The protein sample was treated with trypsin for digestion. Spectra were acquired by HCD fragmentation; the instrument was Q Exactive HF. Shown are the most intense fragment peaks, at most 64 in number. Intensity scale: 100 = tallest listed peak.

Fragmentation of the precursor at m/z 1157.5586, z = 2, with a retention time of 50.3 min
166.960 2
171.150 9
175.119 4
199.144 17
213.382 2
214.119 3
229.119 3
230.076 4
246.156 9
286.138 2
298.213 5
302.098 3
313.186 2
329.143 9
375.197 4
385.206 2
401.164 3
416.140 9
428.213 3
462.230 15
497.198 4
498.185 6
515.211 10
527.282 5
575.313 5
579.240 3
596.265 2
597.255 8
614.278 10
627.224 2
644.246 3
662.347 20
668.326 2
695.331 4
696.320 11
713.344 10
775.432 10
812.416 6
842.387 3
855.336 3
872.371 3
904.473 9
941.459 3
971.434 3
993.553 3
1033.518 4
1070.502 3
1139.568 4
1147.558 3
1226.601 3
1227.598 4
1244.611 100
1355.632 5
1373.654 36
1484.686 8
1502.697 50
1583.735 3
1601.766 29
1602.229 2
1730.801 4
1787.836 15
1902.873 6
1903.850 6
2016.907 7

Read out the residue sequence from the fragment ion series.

Precursor: m/z 1157.5586; charge: 2+; neutral mass: 2313.103 Da.

y series, read from the C-terminus, starting from water plus a proton (19.018):
y1 175.119: +156.101 = R
y2 246.156: +71.037 = A
y3 375.197: +129.041 = E
y4 462.230: +87.033 = S
y5 575.313: +113.083 = L/I
y6 662.347: +87.034 = S
y7 775.432: +113.085 = L/I
y8 904.473: +129.041 = E
y9 1033.518: +129.045 = E
y10 1147.558: +114.040 = N
y11 1244.611: +97.053 = P
y12 1373.654: +129.043 = E
y13 1502.697: +129.043 = E
y14 1601.766: +99.069 = V
y15 1730.801: +129.035 = E
y16 1787.836: +57.035 = G
y17 1902.873: +115.037 = D
y18 2016.907: +114.034 = N
Last y ion to MH+: 297.20 = an unassigned stretch

From a start of one proton (1.007), the b ions read from the N-terminal end:
b2 199.144: +198.137 = tentatively V + V
b3 298.213: +99.069 = V
b5 527.282: +229.069 = a gap that may be D + N (this step gives no order)
b 713.344: +186.062 = a gap that may be W, or A + D, or E + G (this step gives no order)
b 812.416: +99.072 = V
b 941.459: +129.043 = E
b 1070.502: +129.043 = E

The steps fix [198.137]VNDGEVEEPNEELSLSEAR, where a mass stands for residues that they leave open. Read L as L or I.

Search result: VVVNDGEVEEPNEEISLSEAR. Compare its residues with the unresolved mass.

VV weighs 198.137, for the gap of 198.137.
Calculated mass 2313.097 Da; observed 2313.103 Da.

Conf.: 0.99
Fragment assignments:
ion	m/z
y11	1244.611
y13	1502.697
y12	1373.654
y14	1601.766
y6	662.347
b2	199.144
y4	462.230
y16	1787.836
b7-NH3	696.320
b7	713.344
y7	775.432
y2	246.156
y8	904.473
internal VND	329.143
a2	171.150
internal NDGE	416.140
y13-H2O	1484.686
y18	2016.907
y17	1902.873
b8	812.416
y5	575.313
b3	298.213
b5	527.282
y12-H2O	1355.632
y15	1730.801
y11-H2O 13C	1227.598
y3	375.197
y9	1033.518
y1	175.119
internal ND	230.076
b7-H2O	695.331
internal DGE	302.098
internal VN	214.119
y11-H2O	1226.601
y10	1147.558
internal DGEV	401.164
internal VVND	428.213
b9	941.459
b10	1070.502
internal EV	229.119
internal VVN	313.186
internal GEV	286.138